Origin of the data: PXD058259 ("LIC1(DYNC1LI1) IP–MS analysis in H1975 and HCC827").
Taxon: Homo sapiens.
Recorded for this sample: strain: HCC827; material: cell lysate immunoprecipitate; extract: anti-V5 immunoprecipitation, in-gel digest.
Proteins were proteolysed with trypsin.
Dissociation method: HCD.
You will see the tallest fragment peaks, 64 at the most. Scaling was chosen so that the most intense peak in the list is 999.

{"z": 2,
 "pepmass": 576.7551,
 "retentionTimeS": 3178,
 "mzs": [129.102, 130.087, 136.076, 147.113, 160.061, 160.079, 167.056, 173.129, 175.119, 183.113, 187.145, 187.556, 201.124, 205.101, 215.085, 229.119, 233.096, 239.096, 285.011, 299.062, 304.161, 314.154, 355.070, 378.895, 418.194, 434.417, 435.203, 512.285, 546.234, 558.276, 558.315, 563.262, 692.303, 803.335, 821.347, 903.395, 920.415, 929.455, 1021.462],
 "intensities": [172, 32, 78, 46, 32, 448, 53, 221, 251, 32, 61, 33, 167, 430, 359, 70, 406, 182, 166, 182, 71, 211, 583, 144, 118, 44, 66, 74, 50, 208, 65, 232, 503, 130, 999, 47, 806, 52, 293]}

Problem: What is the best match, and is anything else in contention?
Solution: MTVEEQMER (0.99)

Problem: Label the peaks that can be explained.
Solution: 821.347 (y6); 920.415 (y7); 692.303 (y5); 205.101 (a2); 233.096 (b2); 215.085 (b2-H2O); 1021.462 (y8); 175.119 (y1); 563.262 (y4); 173.129 (internal TV-CO); 314.154 (b3-H2O); 201.124 (internal TV); 803.335 (y6-H2O); 304.161 (y2); 229.119 (internal VE); 435.203 (y3); 546.234 (y4-NH3); 903.395 (y7-NH3); 183.113 (internal TV-H2O)

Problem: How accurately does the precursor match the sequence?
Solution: The calculated value is m/z 576.7548, and the resulting error is +0.5 ppm.

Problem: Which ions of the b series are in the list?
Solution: b2.

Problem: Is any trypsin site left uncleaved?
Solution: The peptide contains none.